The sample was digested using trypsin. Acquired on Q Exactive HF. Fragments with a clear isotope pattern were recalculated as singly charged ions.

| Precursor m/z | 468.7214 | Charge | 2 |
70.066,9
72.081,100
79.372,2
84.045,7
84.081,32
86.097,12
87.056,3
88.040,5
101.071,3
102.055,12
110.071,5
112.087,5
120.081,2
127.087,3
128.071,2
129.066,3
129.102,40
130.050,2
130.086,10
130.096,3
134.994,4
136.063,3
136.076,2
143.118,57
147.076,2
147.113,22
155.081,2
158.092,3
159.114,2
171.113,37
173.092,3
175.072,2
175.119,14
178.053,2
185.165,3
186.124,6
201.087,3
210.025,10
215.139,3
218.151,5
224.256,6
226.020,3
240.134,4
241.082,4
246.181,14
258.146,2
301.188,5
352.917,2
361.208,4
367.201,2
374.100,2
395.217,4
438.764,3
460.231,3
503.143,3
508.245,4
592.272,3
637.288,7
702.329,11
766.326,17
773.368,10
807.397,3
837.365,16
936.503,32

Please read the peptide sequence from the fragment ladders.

Neutral precursor mass: 935.428 Da, from m/z 468.7214 at charge 2+.

From the C-terminus, the y series, with water plus one proton (19.018) as its origin:
y1 147.113: +128.095 = K
y2 246.181: +99.068 = V
y3 361.208: +115.027 = D
y4 508.245: +147.037 = M(+15.99)
y5 637.288: +129.043 = E
y6 766.326: +129.038 = E
y7 837.365: +71.039 = A
What is left from the last y ion to MH+: 99.07 = V

It matches VAEEM(ox)DVK, which is 935.427 Da by calculation.

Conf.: 0.99
Peak assignments:
- 147.113: y1
- 246.181: y2
- 361.208: y3
- 508.245: y4
- 637.288: y5
- 766.326: y6
- 837.365: y7
- 171.113: b2
- 129.102: y1-H2O
- 130.086: y1-NH3
- 702.329: y6-CH4SO
- 773.368: y7-CH4SO
- 143.118: a2
- 173.092: int AE-CO
- 201.087: int AE
- 72.081: imm. V
- 84.045: imm. E-H2O
- 84.081: imm. K-NH3
- 88.040: imm. D
- 102.055: imm. E